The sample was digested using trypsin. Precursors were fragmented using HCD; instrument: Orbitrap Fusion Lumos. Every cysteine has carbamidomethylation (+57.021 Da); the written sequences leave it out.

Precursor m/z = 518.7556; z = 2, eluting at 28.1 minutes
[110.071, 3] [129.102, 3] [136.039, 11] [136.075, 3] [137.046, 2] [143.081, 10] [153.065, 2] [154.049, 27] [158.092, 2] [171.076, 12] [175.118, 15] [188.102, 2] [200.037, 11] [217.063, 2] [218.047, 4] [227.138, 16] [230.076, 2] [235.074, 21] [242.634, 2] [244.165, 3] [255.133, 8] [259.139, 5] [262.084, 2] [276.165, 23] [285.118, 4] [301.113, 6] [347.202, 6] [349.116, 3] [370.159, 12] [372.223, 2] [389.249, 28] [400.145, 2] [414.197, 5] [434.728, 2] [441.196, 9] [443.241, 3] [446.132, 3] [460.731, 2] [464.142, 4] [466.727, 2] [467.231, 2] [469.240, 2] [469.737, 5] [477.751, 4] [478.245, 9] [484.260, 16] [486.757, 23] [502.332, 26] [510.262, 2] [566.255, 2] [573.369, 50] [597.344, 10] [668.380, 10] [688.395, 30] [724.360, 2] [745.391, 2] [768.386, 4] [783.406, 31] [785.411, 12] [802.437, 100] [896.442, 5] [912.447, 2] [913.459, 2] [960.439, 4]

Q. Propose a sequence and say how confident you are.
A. SM(+15.99)NDALITR - confident

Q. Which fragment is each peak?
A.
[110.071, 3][?] [129.102, 3][?] [136.039, 11][?] [136.075, 3][?] [137.046, 2][?] [143.081, 10][?] [153.065, 2][?] [154.049, 27][?] [158.092, 2][y1-NH3] [171.076, 12][b2-CH4SO] [175.118, 15][y1] [188.102, 2][?] [200.037, 11][?] [217.063, 2][b2-H2O] [218.047, 4][?] [227.138, 16][?] [230.076, 2][int(ND)] [235.074, 21][b2] [242.634, 2][?] [244.165, 3][?] [255.133, 8][?] [259.139, 5][y2-NH3] [262.084, 2][int(M(+15.99)N)] [276.165, 23][y2] [285.118, 4][b3-CH4SO] [301.113, 6][int(NDA)] [347.202, 6][?] [349.116, 3][b3] [370.159, 12][?] [372.223, 2][y3-NH3] [389.249, 28][y3] [400.145, 2][b4-CH4SO] [414.197, 5][int(NDAL)] [434.728, 2][?] [441.196, 9][?] [443.241, 3][?] [446.132, 3][b4-H2O] [460.731, 2][?] [464.142, 4][b4] [466.727, 2][y8-NH3^2+] [467.231, 2][y8-NH3^2+ isotope] [469.240, 2][?] [469.737, 5][?] [477.751, 4][?] [478.245, 9][?] [484.260, 16][?] [486.757, 23][p-CH4SO^2+] [502.332, 26][y4] [510.262, 2][?] [566.255, 2][?] [573.369, 50][y5] [597.344, 10][?] [668.380, 10][?] [688.395, 30][y6] [724.360, 2][?] [745.391, 2][?] [768.386, 4][?] [783.406, 31][?] [785.411, 12][y7-NH3] [802.437, 100][y7] [896.442, 5][?] [912.447, 2][?] [913.459, 2][?] [960.439, 4][?]

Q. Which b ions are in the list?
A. b2, b3 and b4.

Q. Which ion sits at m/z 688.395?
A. m/z 688.395 is labelled y6, which refers to the last 6 residues (DALITR), charge 1+.

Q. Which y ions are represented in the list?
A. y1, y2, y3, y4, y5, y6 and y7.

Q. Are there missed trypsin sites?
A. No missed sites.